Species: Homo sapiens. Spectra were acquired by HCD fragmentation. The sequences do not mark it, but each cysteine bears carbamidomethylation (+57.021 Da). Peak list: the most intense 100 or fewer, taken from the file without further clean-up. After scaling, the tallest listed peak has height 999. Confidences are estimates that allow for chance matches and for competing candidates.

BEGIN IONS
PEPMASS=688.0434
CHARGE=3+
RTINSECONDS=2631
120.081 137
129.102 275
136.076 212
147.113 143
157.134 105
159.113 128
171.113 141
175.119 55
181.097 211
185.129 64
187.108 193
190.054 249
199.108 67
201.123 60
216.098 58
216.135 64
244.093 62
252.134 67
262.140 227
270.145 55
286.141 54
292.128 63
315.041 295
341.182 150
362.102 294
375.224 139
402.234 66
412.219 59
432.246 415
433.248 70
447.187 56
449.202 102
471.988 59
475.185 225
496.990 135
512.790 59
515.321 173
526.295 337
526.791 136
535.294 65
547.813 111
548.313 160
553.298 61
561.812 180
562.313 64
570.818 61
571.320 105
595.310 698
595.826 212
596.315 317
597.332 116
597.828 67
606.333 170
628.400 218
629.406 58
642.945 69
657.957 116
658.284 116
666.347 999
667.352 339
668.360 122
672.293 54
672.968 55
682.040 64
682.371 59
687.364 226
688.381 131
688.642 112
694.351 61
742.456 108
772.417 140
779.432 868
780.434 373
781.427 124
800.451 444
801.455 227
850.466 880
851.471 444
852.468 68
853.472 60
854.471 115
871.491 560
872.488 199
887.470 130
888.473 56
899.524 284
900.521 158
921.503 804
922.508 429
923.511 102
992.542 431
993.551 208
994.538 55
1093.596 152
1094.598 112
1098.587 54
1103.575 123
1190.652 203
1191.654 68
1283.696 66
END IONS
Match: VM(+15.99)RIINEPTAAAIAYGLDK - 90%
Modified residues: oxidation on M2
Monoisotopic mass: 2061.0929 Da
Intensity explained: 58%
Neutral mass: 2061.108 Da
Residues whose order the peaks leave open: V1-E7
Peak identities: y(1) +K (147.113), y(2) +D (262.140), y(3) +L (375.224), y(4) +G (432.246), y(5) +Y (595.310), y(6) +A (666.347), y(7) +I (779.432), y(8) +A (850.466), y(9) +A (921.503), y(10) +A (992.542), y(11) +T (1093.596), y(12) +P (1190.652), y(12)++ (595.826), y(1)-H2O (129.102), p-H2O+++ (682.040), AI-CO internal (157.134), GL internal (171.113), PT-H2O internal (181.097), AI internal (185.129), PT internal (199.108), NE-CO internal (216.098), NE internal (244.093), PTA-H2O internal (252.134), PTA internal (270.145), GLD internal (286.141), AYG internal (292.128), PTAA internal (341.182), PTAAA internal (412.219), YGLD internal (449.202), Imm-Y (136.076), y(4) isotope (433.248), y(5) isotope (596.315), y(6) isotope (667.352), y(6) 2nd isotope (668.360), p-H2O+++ isotope (682.371), y(7) isotope (780.434), y(8) isotope (851.471), y(8) 2nd isotope (852.468), y(8) 3rd isotope (853.472), y(9) isotope (922.508), y(9) 2nd isotope (923.511), y(10) isotope (993.551), y(11) isotope (1094.598), y(12) isotope (1191.654)